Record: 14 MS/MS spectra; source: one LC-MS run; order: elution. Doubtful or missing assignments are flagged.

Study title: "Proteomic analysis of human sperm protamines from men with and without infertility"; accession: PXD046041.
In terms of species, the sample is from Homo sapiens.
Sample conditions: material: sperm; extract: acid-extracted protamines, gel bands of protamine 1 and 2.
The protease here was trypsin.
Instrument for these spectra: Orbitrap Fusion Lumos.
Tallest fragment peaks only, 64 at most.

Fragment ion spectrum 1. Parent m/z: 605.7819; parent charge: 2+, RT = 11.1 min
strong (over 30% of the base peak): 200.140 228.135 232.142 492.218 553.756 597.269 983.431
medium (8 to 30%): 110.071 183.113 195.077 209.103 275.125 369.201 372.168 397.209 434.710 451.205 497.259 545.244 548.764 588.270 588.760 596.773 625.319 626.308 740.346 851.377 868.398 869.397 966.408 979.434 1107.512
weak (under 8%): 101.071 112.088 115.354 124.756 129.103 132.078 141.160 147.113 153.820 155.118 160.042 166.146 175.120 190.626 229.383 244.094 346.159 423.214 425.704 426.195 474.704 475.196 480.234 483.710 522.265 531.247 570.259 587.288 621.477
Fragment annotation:
mz,ion
101.071,Imm-Q
110.071,Imm-H
112.088,Imm-R-NH3
175.120,y1
200.140,a2
228.135,b2
232.142,y2
244.094,int. N[+0.9840]Q
369.201,y3
425.704,y7-H2O^2+
426.195,y7-NH3^2+
434.710,y7^2+
451.205,int. QQHG
480.234,y4-NH3
483.710,y8-NH3^2+
492.218,y8^2+
497.259,y4
548.764,y9^2+
596.773,prec-H2O^2+
597.269,prec-NH3^2+
625.319,y5
740.346,y6
851.377,y7-NH3
868.398,y7
966.408,y8-NH3
979.434,b8
983.431,y8
First choice: NLN[+0.9840]QDQQHGR (medium, 65%); alternatively NLNQ[+0.9840]DQQHGR (very low, 30%)
The doubt is over which residue is modified.

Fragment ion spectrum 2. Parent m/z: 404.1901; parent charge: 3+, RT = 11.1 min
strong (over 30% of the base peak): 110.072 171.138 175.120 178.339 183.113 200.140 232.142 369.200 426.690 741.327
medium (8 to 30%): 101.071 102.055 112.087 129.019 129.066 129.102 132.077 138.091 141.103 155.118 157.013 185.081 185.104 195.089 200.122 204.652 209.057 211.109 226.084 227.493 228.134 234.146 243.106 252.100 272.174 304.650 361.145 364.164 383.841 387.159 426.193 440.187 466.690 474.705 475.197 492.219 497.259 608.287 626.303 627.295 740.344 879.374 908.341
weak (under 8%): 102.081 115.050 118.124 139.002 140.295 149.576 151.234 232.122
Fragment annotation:
mz,ion
101.071,Imm-Q
110.072,Imm-H
112.087,Imm-R-NH3
175.120,y1
185.104,y3^2+
195.089,int. HG
200.140,a2
211.109,b2-NH3
228.134,b2
232.142,y2
369.200,y3
426.193,y7-H2O^2+
492.219,y8^2+
497.259,y4
626.303,y5
741.327,y6
First choice: NLNQDQ[+0.9840]QHGR (fairly high, 90%)
Molecular formula: C47H75N19O19
Bonds covered: 7 of 9
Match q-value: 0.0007

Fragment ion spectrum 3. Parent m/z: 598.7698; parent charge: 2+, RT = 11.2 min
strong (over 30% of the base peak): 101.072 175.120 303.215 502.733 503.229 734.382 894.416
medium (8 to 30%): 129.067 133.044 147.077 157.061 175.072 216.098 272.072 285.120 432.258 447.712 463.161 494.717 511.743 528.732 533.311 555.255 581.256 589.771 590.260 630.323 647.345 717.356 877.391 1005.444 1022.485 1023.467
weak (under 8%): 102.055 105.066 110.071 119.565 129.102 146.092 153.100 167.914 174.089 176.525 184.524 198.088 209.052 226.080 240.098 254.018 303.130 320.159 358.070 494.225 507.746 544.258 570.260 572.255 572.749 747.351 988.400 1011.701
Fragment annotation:
mz,ion
101.072,Imm-Q
102.055,Imm-E
133.044,Imm-C(cam)
147.077,a2
157.061,b2-H2O
175.072,b2
175.120,y1
198.088,int. SQ-H2O
216.098,int. SQ
285.120,b3-H2O
303.130,b3
303.215,y2
432.258,y3
447.712,y7^2+
463.161,b4
502.733,y8-H2O^2+
503.229,y8-NH3^2+
511.743,y8^2+
533.311,y4
555.255,y9^2+
589.771,prec-H2O^2+
590.260,prec-NH3^2+
630.323,y5-NH3
647.345,y5
717.356,y6-NH3
734.382,y6
877.391,y7-NH3
894.416,y7
1005.444,y8-NH3
1022.485,y8
First choice: SSQC[+57.0215]SNTEKR (high, 99%)
Molecular formula: C44H77N17O20S
Bonds covered: 9 of 9
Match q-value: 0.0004

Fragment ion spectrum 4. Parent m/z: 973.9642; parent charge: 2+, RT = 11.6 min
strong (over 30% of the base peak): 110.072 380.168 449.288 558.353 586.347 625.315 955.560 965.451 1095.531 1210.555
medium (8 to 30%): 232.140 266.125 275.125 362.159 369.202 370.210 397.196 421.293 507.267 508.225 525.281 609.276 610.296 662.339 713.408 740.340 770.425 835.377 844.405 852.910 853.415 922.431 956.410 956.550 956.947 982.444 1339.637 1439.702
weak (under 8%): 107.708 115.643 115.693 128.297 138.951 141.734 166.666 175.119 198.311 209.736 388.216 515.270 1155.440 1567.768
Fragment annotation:
mz,ion
110.072,Imm-H
175.119,y1
232.140,y2
266.125,int. QH
362.159,b3-H2O
369.202,y3
380.168,b3
508.225,b4
609.276,b5
625.315,y5
740.340,y6
835.377,b7-NH3
844.405,y14-NH3^2+
852.910,y14^2+
853.415,y14^2+ isotope
965.451,prec-NH3^2+
982.444,y8
1095.531,y9
1210.555,y10
1439.702,y12
1567.768,y13
First choice: NQHQTKN[+0.9840]LNQDQQHGR (high, 99%)
Molecular formula: C77H123N31O29
Bonds covered: 12 of 15
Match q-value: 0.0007

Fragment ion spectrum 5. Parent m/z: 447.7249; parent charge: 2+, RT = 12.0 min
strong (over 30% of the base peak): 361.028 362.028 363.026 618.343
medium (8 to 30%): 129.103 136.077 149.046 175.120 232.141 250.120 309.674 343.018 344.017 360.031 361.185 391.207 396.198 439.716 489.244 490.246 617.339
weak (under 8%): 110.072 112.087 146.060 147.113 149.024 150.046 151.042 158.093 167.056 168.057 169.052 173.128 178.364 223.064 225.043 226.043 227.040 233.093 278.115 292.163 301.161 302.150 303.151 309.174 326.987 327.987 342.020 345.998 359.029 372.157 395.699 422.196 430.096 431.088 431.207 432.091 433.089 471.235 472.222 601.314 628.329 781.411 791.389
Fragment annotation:
mz,ion
112.087,Imm-R-NH3
136.077,Imm-Y
158.093,y1-NH3
175.120,y1
232.141,y2
250.120,a2
278.115,b2
309.174,y5^2+
361.185,y3
471.235,y4-H2O
472.222,y4-NH3
489.244,y4
617.339,y5
First choice: NYKQEGR (high, 98%)
Molecular formula: C37H59N13O13
Bonds covered: 5 of 6
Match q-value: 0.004

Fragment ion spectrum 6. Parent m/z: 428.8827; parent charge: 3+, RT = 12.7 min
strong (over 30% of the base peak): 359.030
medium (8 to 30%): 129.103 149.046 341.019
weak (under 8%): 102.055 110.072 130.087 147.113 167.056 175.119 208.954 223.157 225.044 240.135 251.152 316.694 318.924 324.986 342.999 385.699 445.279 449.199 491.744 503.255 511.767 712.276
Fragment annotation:
mz,ion
102.055,Imm-E
110.072,Imm-H
129.103,y1-H2O
130.087,y1-NH3
147.113,y1
223.157,a2
251.152,b2
445.279,y4
449.199,b8^2+
712.276,b6
First choice: HLN[+0.9840]C[+57.0215]GEKGIQK (medium, 80%)

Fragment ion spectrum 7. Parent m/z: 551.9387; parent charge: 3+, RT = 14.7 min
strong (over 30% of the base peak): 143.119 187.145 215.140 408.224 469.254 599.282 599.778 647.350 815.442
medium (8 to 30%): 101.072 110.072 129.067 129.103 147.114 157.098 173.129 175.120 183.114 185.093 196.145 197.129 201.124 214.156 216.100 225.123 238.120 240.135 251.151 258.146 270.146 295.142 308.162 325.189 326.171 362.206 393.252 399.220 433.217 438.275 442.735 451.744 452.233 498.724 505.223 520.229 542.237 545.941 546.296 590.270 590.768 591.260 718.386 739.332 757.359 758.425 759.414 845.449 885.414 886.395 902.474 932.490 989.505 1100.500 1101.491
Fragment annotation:
mz,ion
101.072,a1
110.072,Imm-H
129.103,y1-H2O
147.114,y1
214.156,a2
225.123,b2-NH3
258.146,y2-NH3
325.189,b3-H2O
326.171,b3-NH3
362.206,y3
438.275,b4-H2O
498.724,y8-H2O^2+
542.237,y9-H2O^2+
545.941,prec-H2O^3+
590.768,y10-H2O^2+
591.260,y10-NH3^2+
599.778,y10^2+
739.332,y6-H2O
757.359,y6
886.395,y7
1101.491,y9
First choice: QITIPSQEQ[+0.9840]EHSQK (medium, 75%)

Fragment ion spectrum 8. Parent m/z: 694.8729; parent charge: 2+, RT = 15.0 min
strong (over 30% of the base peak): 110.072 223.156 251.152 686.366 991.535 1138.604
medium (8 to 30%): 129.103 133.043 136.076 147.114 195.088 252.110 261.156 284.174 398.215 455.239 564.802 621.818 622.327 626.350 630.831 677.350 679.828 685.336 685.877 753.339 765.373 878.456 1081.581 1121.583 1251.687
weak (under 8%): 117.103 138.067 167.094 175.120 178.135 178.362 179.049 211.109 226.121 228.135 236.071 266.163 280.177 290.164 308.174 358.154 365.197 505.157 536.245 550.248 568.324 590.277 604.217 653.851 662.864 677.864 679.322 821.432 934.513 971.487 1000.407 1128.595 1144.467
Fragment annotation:
mz,ion
110.072,Imm-H
129.103,y1-H2O
147.114,y1
223.156,a2
228.135,int. LGG
251.152,b2
261.156,y2
280.177,a3
290.164,b3-H2O
308.174,b3
365.197,b4
455.239,y3
564.802,b10^2+
568.324,y4
626.350,y11^2+
685.877,prec-H2O^2+
686.366,prec-NH3^2+
821.432,b8
934.513,b9
1081.581,y9
1121.583,y10-NH3
1128.595,b10
1138.604,y10
1251.687,y11
First choice: HLGGSQQLLH[+57.0215]NK (medium, 70%)

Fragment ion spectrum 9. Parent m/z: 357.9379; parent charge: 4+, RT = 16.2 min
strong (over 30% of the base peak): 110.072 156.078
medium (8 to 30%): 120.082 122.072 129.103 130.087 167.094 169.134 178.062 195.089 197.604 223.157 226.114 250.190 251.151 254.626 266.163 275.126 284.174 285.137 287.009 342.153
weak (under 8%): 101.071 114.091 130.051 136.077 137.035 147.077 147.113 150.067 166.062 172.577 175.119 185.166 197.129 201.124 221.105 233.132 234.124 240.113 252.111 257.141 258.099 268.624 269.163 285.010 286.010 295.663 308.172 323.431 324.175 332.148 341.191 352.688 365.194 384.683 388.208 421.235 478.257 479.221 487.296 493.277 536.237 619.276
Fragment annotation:
mz,ion
110.072,Imm-H
120.082,Imm-F
129.103,y1-H2O
130.087,y1-NH3
147.113,y1
167.094,a2
195.089,b2
266.163,y2-H2O
268.624,b4^2+
284.174,y2
342.153,b3
388.208,int. IHH
421.235,y3
536.237,b4
619.276,b5-CH4SO
First choice: GHFH[+57.0215]M[+15.9949]IVIHHK (low, 40%); alternatively GHFHM[+15.9949]IVIH[+57.0215]HK (very low, 15%)
The doubt is over which residue is modified.

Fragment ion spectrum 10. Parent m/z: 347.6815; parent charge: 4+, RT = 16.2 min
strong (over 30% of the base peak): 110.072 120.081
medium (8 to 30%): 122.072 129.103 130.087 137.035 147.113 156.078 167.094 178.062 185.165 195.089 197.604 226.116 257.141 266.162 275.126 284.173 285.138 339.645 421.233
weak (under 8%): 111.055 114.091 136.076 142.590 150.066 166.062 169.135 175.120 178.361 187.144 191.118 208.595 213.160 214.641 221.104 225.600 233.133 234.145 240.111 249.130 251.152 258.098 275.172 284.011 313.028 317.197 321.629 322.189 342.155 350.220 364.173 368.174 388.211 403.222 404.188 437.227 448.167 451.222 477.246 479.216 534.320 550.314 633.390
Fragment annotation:
mz,ion
110.072,Imm-H
120.081,Imm-F
129.103,y1-H2O
130.087,y1-NH3
142.590,y2^2+
147.113,y1
167.094,a2
185.165,int. IV-CO
195.089,b2
213.160,int. IV
251.152,int. IH
257.141,int. HF-CO
266.162,y2-H2O
275.126,int. HH
284.173,y2
285.138,int. HF
317.197,y5^2+
321.629,b5^2+
342.155,b3
350.220,int. VIH
388.211,int. IHH
403.222,y3-H2O
421.233,y3
448.167,int. FH[+15.9949]M[+15.9949]
534.320,y4
633.390,y5
First choice: GHFH[+15.9949]M[+15.9949]IVIHHK (medium, 65%)

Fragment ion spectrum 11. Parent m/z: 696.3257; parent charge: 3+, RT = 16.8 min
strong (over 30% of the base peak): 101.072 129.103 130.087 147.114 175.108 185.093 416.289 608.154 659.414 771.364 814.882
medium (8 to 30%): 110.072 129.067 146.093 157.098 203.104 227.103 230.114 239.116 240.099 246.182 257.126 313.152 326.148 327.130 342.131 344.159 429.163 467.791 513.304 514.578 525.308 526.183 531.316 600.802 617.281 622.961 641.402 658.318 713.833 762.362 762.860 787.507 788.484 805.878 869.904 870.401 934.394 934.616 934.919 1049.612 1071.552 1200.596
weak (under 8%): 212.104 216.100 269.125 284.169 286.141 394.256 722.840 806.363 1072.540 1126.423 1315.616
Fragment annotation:
mz,ion
101.072,Imm-Q
129.103,y1-H2O
130.087,y1-NH3
147.114,y1
175.108,a2
185.093,b2-H2O
203.104,b2
212.104,int. TQ-H2O
216.100,int. QS
227.103,int. PE
230.114,int. TQ
246.182,y2
257.126,int. QQ
286.141,int. DGL
313.152,b3-H2O
326.148,int. QQS-H2O
342.131,int. PED
344.159,int. QQS
394.256,y7^2+
416.289,y4
429.163,int. SPED
467.791,y8^2+
513.304,y5-H2O
525.308,y9^2+
531.316,y5
600.802,y10^2+
608.154,int. PEDC[+47.9847]D
641.402,y6-H2O
658.318,y11^2+
659.414,y6
713.833,y12-H2O^2+
722.840,y12^2+
762.362,y13-H2O^2+
762.860,y13-NH3^2+
771.364,y13^2+
787.507,y7
805.878,y14-H2O^2+
806.363,y14-NH3^2+
814.882,y14^2+
869.904,y15-H2O^2+
870.401,y15-NH3^2+
1049.612,y9
1200.596,y10
1315.616,y11
First choice: TTQQSPEDC[+47.9847]DFKKDGLVK (fairly high, 90%)
Molecular formula: C86H139N23O35S
Bonds covered: 14 of 17
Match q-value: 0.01

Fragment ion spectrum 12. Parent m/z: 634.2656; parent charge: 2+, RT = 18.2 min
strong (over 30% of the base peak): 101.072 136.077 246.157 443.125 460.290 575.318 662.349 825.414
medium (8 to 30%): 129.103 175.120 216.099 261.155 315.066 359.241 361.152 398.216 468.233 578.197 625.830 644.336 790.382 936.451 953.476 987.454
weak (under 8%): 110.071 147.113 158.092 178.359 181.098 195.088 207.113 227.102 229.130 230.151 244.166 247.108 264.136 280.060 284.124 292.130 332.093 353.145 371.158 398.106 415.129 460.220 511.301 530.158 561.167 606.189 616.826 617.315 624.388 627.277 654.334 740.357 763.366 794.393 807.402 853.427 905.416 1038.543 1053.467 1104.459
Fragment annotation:
mz,ion
101.072,Imm-Q
136.077,Imm-Y
158.092,y1-NH3
175.120,y1
229.130,y2-NH3
246.157,y2
264.136,int. QY-CO
280.060,int. C[+47.9847]Q
292.130,int. QY
315.066,b2
359.241,y3
415.129,a3
443.125,b3
460.290,y4
468.233,y8-H2O^2+
530.158,int. C[+47.9847]QYS
575.318,y5
578.197,a4
606.189,b4
644.336,y6-H2O
662.349,y6
807.402,y7-H2O
825.414,y7
936.451,y8-NH3
953.476,y8
1104.459,y9
First choice: YC[+47.9847]QYSDTLAR (fairly high, 90%)
Molecular formula: C52H78N14O21S
Bonds covered: 9 of 9
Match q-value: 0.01

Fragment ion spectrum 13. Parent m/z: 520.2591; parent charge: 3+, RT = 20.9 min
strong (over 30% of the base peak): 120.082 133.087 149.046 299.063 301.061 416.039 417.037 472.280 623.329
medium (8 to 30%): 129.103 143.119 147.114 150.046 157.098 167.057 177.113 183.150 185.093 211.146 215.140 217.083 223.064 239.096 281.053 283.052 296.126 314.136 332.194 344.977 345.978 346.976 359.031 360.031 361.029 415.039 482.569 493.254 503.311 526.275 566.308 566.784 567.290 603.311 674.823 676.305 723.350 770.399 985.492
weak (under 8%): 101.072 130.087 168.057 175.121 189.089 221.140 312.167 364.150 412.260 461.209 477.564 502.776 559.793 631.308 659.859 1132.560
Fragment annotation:
mz,ion
101.072,Imm-Q
120.082,Imm-F
129.103,y1-H2O
130.087,y1-NH3
147.114,y1
183.150,a2
211.146,b2
296.126,int. PSE-H2O
312.167,y5^2+
314.136,int. PSE
332.194,y3
364.150,int. SEF
461.209,int. PSEF
482.569,y12^3+
493.254,y8^2+
526.275,y4
566.784,y9^2+
567.290,y9^2+ isotope
623.329,y5
631.308,y10^2+
674.823,y11^2+
723.350,y12^2+
770.399,y6
985.492,y8
1132.560,y9
First choice: LPSEFSQFPH[+57.0215]GQK (medium, 75%)

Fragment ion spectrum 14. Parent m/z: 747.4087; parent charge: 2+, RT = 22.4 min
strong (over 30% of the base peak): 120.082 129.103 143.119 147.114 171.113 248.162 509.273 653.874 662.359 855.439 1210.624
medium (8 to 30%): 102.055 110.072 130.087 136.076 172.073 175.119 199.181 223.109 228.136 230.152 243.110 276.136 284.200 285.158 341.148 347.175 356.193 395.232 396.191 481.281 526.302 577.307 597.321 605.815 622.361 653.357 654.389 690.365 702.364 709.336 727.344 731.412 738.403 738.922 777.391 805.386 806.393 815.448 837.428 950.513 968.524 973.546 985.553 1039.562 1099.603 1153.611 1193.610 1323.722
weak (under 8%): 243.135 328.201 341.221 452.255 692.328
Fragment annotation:
mz,ion
120.082,Imm-F
129.103,y1-H2O
130.087,y1-NH3
143.119,a2
147.114,y1
171.113,b2
172.073,int. GN
230.152,y2-H2O
243.110,int. GNA
248.162,y2
284.200,b3
285.158,int. LGN
341.221,b4
347.175,int. KW[+31.9898]
356.193,int. LGNA
395.232,y3
509.273,y4
526.302,b6
577.307,y9^2+
605.815,y10^2+
622.361,b7-NH3
653.357,y11-H2O^2+
662.359,y11^2+
709.336,y5-H2O
727.344,y5
738.403,prec-H2O^2+
837.428,y6-H2O
855.439,y6
950.513,y7-H2O
968.524,y7
985.553,b9
1039.562,y8
1099.603,b10
1153.611,y9
1193.610,y10-NH3
1210.624,y10
1323.722,y11
First choice: GILGNAIKW[+31.9898]NFTK (fairly high, 90%)
Molecular formula: C69H108N18O19
Bonds covered: 11 of 12
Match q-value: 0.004